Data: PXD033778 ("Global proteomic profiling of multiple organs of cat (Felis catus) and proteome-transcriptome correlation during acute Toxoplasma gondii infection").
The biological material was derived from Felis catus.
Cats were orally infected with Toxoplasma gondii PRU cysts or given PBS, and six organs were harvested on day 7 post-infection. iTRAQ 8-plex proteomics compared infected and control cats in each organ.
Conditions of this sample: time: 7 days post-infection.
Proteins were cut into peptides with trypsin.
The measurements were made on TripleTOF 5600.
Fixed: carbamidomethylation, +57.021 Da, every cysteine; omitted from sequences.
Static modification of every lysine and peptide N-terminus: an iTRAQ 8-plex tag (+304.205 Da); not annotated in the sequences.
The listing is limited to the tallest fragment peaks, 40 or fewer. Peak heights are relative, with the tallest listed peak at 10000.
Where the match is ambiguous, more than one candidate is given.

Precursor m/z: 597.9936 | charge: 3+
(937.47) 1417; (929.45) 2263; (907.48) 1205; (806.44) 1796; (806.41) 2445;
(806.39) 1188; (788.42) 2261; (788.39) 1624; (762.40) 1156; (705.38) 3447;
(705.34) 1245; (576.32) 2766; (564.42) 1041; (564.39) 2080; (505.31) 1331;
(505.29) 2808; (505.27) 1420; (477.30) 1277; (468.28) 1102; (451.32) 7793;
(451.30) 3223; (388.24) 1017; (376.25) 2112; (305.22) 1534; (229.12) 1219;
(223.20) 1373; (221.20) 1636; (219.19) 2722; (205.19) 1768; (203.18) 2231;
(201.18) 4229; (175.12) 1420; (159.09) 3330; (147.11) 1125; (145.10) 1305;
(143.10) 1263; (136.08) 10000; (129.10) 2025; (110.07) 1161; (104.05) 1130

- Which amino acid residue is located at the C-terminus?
  Lysine (K)

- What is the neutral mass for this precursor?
  1790.959 Da, the result of (m/z minus 1.00728) times 3.

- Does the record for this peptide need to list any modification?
  The answer is no.

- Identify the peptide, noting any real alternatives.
  AEAETMYQIK, probability 99%

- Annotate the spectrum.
  m/z 104.05: Imm-M
m/z 136.08: Imm-Y
m/z 376.25: b1
m/z 451.32: y1
m/z 477.30: a2
m/z 505.29: b2
m/z 564.39: y2
m/z 576.32: b3
m/z 705.38: b4
m/z 788.42: b5-H2O
m/z 806.41: b5
m/z 937.47: b6

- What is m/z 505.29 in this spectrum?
  m/z 505.29 is assigned as b2, that is, the first 2 residues (AE), charge 1+.

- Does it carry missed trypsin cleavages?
  Missed cleavages: none.